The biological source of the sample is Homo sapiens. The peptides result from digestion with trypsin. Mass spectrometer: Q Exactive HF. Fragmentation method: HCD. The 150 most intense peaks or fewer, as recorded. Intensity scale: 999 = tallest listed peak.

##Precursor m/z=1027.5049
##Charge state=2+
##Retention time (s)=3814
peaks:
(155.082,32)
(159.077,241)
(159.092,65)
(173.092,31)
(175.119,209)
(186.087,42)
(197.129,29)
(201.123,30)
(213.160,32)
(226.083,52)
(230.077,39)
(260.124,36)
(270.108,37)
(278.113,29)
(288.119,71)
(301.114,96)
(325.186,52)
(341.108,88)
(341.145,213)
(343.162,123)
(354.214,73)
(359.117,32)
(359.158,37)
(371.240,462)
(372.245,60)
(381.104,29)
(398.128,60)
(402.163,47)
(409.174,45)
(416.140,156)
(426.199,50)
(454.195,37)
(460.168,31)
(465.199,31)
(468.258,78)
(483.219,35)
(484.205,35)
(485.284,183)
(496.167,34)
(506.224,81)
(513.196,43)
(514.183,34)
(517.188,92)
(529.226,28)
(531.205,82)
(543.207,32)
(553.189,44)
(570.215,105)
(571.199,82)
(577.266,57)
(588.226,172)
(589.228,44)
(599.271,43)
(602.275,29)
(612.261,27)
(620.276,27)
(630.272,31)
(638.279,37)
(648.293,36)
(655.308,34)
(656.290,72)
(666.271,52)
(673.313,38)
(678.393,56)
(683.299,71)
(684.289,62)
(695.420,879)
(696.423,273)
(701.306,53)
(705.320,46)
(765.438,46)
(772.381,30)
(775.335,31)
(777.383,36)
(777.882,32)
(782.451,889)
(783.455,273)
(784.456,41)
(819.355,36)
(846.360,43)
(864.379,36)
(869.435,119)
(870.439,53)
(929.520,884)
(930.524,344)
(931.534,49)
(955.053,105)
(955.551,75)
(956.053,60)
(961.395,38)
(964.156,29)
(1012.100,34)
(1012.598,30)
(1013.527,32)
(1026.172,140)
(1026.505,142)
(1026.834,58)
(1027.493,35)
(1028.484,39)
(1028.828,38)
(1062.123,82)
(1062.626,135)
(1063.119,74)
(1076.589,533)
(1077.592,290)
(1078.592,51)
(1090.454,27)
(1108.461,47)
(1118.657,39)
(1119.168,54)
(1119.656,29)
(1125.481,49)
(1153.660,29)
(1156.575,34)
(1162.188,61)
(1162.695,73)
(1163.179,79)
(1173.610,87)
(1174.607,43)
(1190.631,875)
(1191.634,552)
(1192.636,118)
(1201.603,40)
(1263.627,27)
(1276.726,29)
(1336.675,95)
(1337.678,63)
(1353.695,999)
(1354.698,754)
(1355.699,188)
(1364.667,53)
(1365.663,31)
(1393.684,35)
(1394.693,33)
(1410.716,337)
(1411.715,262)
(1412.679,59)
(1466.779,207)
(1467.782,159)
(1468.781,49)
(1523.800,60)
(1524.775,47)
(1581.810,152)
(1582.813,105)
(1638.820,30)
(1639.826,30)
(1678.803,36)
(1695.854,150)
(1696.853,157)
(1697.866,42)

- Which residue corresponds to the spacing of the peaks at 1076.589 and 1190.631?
  The distance between the peaks is 114.042, which fits the residue mass of asparagine (N), 114.043.

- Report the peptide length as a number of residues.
  The peptide has 17 residues.

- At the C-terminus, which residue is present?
  The residue is arginine (R).

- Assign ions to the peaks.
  [(1353.695, "y11"), (782.451, "y7"), (929.520, "y8"), (695.420, "y6"), (1190.631, "y10"), (1354.698, "y11 isotope"), (1191.634, "y10 isotope"), (1076.589, "y9"), (371.240, "y3"), (930.524, "y8 isotope"), (1077.592, "y9 isotope"), (696.423, "y6 isotope"), (783.455, "y7 isotope"), (341.145, "b3-H2O"), (175.119, "y1"), (1466.779, "y12"), (1355.699, "y11 2nd isotope"), (485.284, "y4"), (588.226, "b5"), (1467.782, "y12 isotope"), (1696.853, "y14 isotope"), (416.140, "internal-E(+57.02)ND"), (1581.810, "y13"), (1695.854, "y14"), (343.162, "internal-NDI"), (1192.636, "y10 2nd isotope"), (570.215, "b5-H2O"), (1582.813, "y13 isotope"), (301.114, "internal-E(+57.02)N"), (1336.675, "y11-NH3"), (517.188, "internal-TE(+57.02)ND"), (1173.610, "y10-NH3"), (571.199, "b5-NH3"), (506.224, "internal-NDIY"), (468.258, "y4-NH3"), (354.214, "y3-NH3"), (288.119, "internal-TE(+57.02)"), (683.299, "b6-H2O"), (1337.678, "y11-NH3 isotope"), (684.289, "b6-NH3"), (372.245, "y3 isotope"), (398.128, "internal-E(+57.02)ND-H2O"), (678.393, "y6-NH3"), (701.306, "b6"), (325.186, "internal-PLN"), (1078.592, "y9 2nd isotope"), (931.534, "y8 2nd isotope"), (1125.481, "b9"), (1468.781, "y12 2nd isotope"), (1108.461, "b9-NH3"), (402.163, "internal-TE(+57.02)N"), (589.228, "b5 isotope"), (846.360, "b7-H2O"), (1174.607, "y10-NH3 isotope"), (1697.866, "y14 2nd isotope"), (784.456, "y7 2nd isotope"), (230.077, "internal-ND"), (673.313, "a6"), (961.395, "b8-NH3"), (270.108, "internal-TE(+57.02)-H2O"), (359.158, "b3"), (260.124, "internal-TE(+57.02)-CO"), (864.379, "b7"), (155.082, "b2-H2O"), (173.092, "b2"), (197.129, "internal-PV"), (278.113, "internal-YN"), (529.226, "internal-E(+57.02)NDI")]

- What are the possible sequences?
  1. ATE(+57.02)NDIYNFFSPLNPVR [0.90]

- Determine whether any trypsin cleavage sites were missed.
  Missed cleavages: none.

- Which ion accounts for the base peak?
  Peak m/z 1353.695 -> y11: the last 11 residues (YNFFSPLNPVR), charge 1+.